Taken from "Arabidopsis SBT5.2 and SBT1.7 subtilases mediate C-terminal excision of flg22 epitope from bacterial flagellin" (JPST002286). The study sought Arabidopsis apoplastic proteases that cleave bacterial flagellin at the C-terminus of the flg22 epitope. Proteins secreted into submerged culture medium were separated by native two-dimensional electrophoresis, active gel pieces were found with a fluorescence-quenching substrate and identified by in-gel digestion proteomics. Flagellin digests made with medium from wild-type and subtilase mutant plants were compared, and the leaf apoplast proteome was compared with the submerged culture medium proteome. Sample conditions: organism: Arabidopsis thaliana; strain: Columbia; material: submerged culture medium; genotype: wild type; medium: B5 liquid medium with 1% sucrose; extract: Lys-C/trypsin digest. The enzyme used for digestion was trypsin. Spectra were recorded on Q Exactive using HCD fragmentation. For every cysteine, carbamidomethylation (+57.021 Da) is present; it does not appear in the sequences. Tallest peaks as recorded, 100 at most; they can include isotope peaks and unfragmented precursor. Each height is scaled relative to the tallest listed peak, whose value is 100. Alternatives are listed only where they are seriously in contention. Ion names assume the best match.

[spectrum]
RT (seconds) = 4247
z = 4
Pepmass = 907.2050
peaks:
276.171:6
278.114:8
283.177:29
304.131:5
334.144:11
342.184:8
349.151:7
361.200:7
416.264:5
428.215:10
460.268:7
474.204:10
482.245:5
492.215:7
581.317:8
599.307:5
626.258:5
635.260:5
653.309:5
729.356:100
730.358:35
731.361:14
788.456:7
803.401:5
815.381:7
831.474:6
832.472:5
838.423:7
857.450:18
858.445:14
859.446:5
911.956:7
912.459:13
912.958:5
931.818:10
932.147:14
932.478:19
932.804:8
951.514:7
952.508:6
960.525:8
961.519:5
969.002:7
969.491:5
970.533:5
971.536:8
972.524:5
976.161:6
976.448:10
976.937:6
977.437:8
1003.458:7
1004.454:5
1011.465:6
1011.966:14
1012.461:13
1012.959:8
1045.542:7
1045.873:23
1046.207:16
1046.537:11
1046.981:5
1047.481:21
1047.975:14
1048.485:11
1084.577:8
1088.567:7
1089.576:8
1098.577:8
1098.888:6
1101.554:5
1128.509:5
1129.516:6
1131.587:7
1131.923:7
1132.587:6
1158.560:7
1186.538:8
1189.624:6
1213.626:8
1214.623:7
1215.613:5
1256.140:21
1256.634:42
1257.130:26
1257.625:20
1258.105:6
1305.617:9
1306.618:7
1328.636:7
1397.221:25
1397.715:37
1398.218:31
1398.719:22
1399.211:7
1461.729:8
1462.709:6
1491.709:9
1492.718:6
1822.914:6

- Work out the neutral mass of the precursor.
  That works out to 3624.791 Da: (m/z − 1.00728) × 4.

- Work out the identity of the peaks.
  y7 = 729.356; y8 +K = 857.450; y9 +L = 970.533; y10 +N = 1084.577; y11 +E = 1213.626; y12 +D = 1328.636; y13 +Y = 1491.709; y15 2+ +AL = 838.423; y16 +F = 1822.914; y16 2+ = 911.956; y22 2+ = 1256.140; y25 2+ +PGK = 1397.221; y25 3+ = 931.818; y26 2+ +M = 1462.709; y28 3+ +PL = 1045.542; b3 +SM[Oxidation]V = 334.144; b5 +GT = 492.215; b5-CH4SO = 428.215; b5-H2O = 474.204; b8-H2O = 815.381; internal-PGK = 283.177; internal-PLM = 342.184; y7 13C = 730.358; y7 13C2 = 731.361; y16 2+ 13C = 912.459; y16 2+ 13C2 = 912.958; y25 3+ 13C = 932.147; y25 3+ 13C2 = 932.478; y28 3+ 13C = 1045.873; y28 3+ 13C2 = 1046.207; y28 3+ 13C3 = 1046.537; y11 13C = 1214.623; y22 2+ 13C = 1256.634; y22 2+ 13C2 = 1257.130; y22 2+ 13C3 = 1257.625; y25 2+ 13C = 1397.715; y25 2+ 13C2 = 1398.218; y25 2+ 13C3 = 1398.719; y13 13C = 1492.718

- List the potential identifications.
  SM[Oxidation]VGTPLMPGKPVDTYIFALYDENLKPGPSSER
Estimated confidence: very high
Next best: -